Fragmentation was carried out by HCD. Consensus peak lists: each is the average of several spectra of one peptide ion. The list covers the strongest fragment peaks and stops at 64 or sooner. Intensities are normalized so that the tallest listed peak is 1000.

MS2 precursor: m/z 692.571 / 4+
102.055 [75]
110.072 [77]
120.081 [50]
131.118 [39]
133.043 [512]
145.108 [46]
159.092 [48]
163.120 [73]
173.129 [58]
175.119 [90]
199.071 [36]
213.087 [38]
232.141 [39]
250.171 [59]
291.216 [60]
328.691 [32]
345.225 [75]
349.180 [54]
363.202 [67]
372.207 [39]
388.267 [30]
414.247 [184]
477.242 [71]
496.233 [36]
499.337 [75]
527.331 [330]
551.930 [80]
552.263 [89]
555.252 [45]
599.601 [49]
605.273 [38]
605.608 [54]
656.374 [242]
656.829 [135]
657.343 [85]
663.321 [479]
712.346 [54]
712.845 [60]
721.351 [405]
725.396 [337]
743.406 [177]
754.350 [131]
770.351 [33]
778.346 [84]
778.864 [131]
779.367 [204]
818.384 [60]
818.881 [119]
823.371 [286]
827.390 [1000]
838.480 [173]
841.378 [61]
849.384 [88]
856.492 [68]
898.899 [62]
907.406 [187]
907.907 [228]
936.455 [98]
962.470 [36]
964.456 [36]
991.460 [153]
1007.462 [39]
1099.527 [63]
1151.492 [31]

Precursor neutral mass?
Neutral mass = 4 × (m/z − 1.00728) = 2766.255 Da.

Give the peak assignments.
175.119 = y1; 349.180 = y3; 477.242 = y4; 663.321 = y5; 778.346 = y6; 849.384 = y7; 962.470 = y8; 1099.527 = y9; 656.829 = y11^2; 721.351 = y12^2; 778.864 = y13^2; 827.390 = y14^2; 551.930 = y14^3; 907.406 = y15^2; 605.273 = y15^3; 1007.462 = y17^2; 232.141 = b1; 345.225 = b2; 754.350 = b5; 841.378 = b6; 712.346 = y12-18^2; 770.351 = y13-17^2; 818.384 = y14-18^2; 818.881 = y14-17^2; 898.899 = y15-17^2; 414.247 = b3-98; 527.331 = b4-98; 656.374 = b5-98; 743.406 = b6-98; 823.371 = b6-18; 856.492 = b7-98; 936.455 = b7-18; 213.087 = internal-PD; 555.252 = internal-PDEGR; 102.055 = immonium E; 110.072 = immonium H; 133.043 = immonium C(cam); 159.092 = immonium W; 145.108 = whole tag; 552.263 = y14^3 isotope; 605.608 = y15^3 isotope; 712.845 = y12-18^2 isotope; 779.367 = y13^2 isotope; 907.907 = y15^2 isotope

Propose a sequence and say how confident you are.
[+144.1021]-SLS[+79.9663]IESLC[+57.0215]PDEGRHLADWQSSR (prob. 98%)

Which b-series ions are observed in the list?
b1, b2, b5 and b6.